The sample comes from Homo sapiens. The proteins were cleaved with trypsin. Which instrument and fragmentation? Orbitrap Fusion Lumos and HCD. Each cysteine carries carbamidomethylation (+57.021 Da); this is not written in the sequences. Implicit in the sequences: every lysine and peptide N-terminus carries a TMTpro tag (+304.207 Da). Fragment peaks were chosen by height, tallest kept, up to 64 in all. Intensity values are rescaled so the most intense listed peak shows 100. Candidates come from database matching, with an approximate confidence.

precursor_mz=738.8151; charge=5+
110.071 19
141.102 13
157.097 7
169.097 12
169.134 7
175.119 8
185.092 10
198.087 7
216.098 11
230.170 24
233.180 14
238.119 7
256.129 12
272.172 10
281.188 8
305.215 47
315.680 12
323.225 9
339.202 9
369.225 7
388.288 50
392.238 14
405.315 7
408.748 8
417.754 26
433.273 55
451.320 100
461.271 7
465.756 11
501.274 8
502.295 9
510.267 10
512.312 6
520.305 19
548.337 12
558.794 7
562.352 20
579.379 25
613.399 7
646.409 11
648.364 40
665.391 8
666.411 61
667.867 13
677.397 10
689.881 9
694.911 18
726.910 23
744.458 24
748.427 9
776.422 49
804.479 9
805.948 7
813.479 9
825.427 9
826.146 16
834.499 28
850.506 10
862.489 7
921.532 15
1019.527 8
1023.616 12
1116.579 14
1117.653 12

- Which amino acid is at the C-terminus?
  Residue: lysine (K).

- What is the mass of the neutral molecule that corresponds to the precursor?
  Subtract 1.00728 from the m/z and multiply the result by 5: 3689.039 Da.

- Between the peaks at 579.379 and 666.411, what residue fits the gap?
  The peaks are 87.032 apart, matching serine (S) with residue mass 87.032.

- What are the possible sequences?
  #1 QSQQPM[Oxidation]KPIS[Phospho]PVKDPVSPASQK: high

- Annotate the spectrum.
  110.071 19 ?
141.102 13 internal PA-CO
157.097 7 internal SP-CO
169.097 12 internal PA
169.134 7 ?
175.119 8 ?
185.092 10 internal SP
198.087 7 internal SQ-H2O
216.098 11 internal SQ
230.170 24 ?
233.180 14 ?
238.119 7 internal SPA-H2O
256.129 12 internal SPA
272.172 10 ?
281.188 8 ?
305.215 47 cleaved tag
315.680 12 ?
323.225 9 ?
339.202 9 ?
369.225 7 y4(2+)
388.288 50 ?
392.238 14 ?
405.315 7 ?
408.748 8 y5-H2O(2+)
417.754 26 y5(2+)
433.273 55 b1
451.320 100 y1
461.271 7 y6(2+)
465.756 11 ?
501.274 8 ?
502.295 9 b2-H2O
510.267 10 ?
512.312 6 ?
520.305 19 b2
548.337 12 internal KD
558.794 7 ?
562.352 20 y2-NH3
579.379 25 y2
613.399 7 ?
646.409 11 ?
648.364 40 b3
665.391 8 ?
666.411 61 y3
667.867 13 ?
677.397 10 internal PM[Oxidation]K
689.881 9 ?
694.911 18 ?
726.910 23 b7(2+)
744.458 24 internal PVKD
748.427 9 a4
776.422 49 b4
804.479 9 ?
805.948 7 ?
813.479 9 ?
825.427 9 ?
826.146 16 ?
834.499 28 y5
850.506 10 ?
862.489 7 ?
921.532 15 y6
1019.527 8 ?
1023.616 12 ?
1116.579 14 ?
1117.653 12 y8

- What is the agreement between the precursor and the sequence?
  Calculation gives m/z 738.8147, hence an error of +0.6 ppm.

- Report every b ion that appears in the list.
  b1, b2, b3, b4 and b7.

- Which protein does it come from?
  TP53-binding protein 1 (TP53BP1, Q12888), residues 1085 to 1106.

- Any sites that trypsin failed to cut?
  1, C-terminal to K13.